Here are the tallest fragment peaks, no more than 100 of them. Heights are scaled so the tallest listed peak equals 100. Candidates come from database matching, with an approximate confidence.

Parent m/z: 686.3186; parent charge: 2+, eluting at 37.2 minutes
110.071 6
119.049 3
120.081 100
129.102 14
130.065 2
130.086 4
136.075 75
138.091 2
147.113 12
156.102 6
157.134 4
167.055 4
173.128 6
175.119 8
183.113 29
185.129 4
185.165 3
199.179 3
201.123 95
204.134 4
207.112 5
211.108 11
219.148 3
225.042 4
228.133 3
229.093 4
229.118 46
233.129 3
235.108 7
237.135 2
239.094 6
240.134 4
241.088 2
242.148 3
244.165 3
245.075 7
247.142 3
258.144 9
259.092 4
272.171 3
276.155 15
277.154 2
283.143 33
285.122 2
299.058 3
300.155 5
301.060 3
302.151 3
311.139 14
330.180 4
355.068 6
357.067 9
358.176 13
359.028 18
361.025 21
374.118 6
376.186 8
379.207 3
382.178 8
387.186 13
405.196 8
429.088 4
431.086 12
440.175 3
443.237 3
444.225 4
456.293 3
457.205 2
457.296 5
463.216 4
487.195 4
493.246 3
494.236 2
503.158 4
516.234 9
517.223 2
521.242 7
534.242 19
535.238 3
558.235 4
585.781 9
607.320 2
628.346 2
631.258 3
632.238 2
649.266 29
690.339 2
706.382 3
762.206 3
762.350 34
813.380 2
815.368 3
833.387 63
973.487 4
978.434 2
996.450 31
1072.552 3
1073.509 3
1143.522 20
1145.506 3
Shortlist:
1. EVFYALDEEEK (confidence 99%)
Modified residues: none; Molecular formula: C62H90N12O23; Explained intensity: 73%; Neutral mass: 1370.623 Da; Order taken from the database: E1-V2
Ions assigned: 120.08 -> imm(F) | 129.10 -> y1-18 | 130.09 -> y1-17 | 136.08 -> imm(Y) | 147.11 -> y1 | 157.13 -> internal AL-28 | 185.13 -> internal AL | 201.12 -> a2 | 207.11 -> internal YA-28 | 211.11 -> b2-18 | 219.15 -> internal VF-28 | 229.12 -> b2 | 235.11 -> internal YA | 245.08 -> internal DE | 247.14 -> internal VF | 258.14 -> y2-18 | 259.09 -> internal EE | 276.16 -> y2 | 283.14 -> internal FY-28 | 300.16 -> internal ALD | 311.14 -> internal FY | 358.18 -> b3-18 | 374.12 -> internal DEE | 376.19 -> b3 | 382.18 -> internal FYA | 387.19 -> y3-18 | 405.20 -> y3 | 463.22 -> internal YALD | 503.16 -> internal DEEE | 516.23 -> y4-18 | 521.24 -> b4-18 | 534.24 -> y4 | 631.26 -> y5-18 | 632.24 -> y5-17 | 649.27 -> y5 | 762.35 -> y6 | 833.39 -> y7 | 978.43 -> y8-18 | 996.45 -> y8 | 1143.52 -> y9

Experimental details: Digestion of the proteins employed trypsin. The fragmentation method was HCD, and the measurements were made on Q Exactive.